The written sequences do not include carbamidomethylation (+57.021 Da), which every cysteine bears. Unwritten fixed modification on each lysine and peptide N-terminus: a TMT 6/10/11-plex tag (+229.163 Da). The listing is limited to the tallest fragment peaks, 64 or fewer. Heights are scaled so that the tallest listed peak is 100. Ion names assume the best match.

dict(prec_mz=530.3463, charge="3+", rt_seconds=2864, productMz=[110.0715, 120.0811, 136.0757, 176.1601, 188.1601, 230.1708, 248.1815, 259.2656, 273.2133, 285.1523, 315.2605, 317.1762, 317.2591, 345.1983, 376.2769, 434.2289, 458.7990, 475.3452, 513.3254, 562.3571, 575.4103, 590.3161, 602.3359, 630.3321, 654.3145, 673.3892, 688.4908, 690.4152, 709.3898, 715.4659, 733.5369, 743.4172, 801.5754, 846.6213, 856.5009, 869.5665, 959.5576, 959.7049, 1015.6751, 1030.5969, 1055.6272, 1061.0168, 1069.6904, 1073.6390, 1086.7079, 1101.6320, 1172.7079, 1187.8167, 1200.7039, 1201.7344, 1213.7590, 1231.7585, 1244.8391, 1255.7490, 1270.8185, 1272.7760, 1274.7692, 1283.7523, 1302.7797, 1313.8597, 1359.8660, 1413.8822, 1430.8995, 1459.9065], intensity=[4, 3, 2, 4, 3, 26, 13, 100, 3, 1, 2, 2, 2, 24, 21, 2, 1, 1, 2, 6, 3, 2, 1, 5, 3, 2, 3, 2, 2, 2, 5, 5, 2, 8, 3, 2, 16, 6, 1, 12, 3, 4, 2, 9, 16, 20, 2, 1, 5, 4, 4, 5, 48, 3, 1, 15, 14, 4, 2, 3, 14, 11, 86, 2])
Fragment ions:
1244.84	y7+
230.17	whole tag
345.20	b1+
376.28	y1+
846.62	y3+
959.70	y4+
733.54	y2+
630.33	b4+
743.42	b5+
1213.76	b7+
856.50	b6+
602.34	a4+
1187.82	y6+
Putative IDs:
1. DGEVILKK | 0.99
Calculated monoisotopic mass: 1588.0168 Da; Mass error: +0.2 ppm; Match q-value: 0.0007; Protein's organism: Bacillus subtilis
Looks chimeric with: ADKADAAVTQQWK, charge 4, m/z 530.56; its peaks: y2+ 562.36, y3+ 690.42, b5+ 959.56, b6+ 1030.60, b7+ 1101.63, b8+ 1200.70

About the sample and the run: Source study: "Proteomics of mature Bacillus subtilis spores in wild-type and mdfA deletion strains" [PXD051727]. Source organism: Bacillus subtilis PY79. The sample: strain: PY79; material: mature spores; extract: high pH reversed-phase peptide fraction; fraction: 5. Enzymatic digestion was performed using trypsin. Acquisition instrument: Orbitrap Fusion.